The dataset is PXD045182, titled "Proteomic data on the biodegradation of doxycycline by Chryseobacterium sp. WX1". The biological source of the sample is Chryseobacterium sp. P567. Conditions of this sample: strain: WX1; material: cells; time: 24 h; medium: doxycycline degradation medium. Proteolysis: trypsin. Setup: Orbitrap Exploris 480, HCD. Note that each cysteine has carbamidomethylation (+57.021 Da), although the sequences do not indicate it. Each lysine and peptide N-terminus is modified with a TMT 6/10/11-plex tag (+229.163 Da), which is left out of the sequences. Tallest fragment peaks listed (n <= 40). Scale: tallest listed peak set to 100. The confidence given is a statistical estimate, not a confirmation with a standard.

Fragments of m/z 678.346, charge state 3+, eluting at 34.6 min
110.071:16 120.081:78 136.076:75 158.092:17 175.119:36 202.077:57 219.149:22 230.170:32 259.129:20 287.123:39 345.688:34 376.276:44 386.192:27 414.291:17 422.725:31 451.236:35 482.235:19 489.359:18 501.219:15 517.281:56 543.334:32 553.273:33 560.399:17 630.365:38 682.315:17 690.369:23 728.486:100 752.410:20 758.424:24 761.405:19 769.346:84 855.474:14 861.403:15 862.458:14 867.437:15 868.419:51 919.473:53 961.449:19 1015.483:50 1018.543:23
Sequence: IAEM[+15.9949]ATGVFVSEAGSYR (weak, 50%) / LAEM[+15.9949]ATGVFVSEAGSYR (weak, 50%)
Peak annotations for the first candidate: immonium F (120.081), immonium Y (136.076), y1-NH3 (158.092), y1 (175.119), whole tag (230.170), b2 (414.291), y4 (482.235), b3 (543.334), y5 (553.273), y6 (682.315), b4 (690.369), b5 (761.405), y7 (769.346), b7-CH4SO (855.474), b6 (862.458), y8 (868.419), b7 (919.473), y9 (1015.483), b8 (1018.543)